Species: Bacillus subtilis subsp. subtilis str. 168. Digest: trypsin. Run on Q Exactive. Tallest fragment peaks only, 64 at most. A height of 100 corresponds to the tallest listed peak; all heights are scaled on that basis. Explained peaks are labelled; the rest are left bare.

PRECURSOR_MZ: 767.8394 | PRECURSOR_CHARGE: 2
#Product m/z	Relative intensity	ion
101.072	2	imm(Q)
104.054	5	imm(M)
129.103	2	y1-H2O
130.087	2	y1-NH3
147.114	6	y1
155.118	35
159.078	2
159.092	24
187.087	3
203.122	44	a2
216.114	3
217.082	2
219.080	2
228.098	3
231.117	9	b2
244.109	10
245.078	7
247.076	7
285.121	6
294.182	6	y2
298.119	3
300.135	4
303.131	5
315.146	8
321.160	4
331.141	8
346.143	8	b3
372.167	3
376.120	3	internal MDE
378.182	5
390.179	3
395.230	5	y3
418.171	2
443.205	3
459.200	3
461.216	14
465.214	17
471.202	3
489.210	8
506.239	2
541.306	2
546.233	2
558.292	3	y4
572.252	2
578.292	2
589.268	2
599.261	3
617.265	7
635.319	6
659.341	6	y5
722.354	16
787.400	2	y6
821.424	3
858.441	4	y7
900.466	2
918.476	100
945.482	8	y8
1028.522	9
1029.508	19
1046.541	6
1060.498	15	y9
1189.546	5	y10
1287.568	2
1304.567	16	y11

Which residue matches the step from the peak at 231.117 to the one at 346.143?
The gap amounts to 115.026; the matching residue is aspartate (D) at residue mass 115.027.

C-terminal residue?
K = lysine.

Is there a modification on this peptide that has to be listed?
Yes: deamidation on N5.

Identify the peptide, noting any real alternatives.
VMDEN(deam)SAQTYTFK
Est. probability: 99%

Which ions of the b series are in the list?
b2 and b3.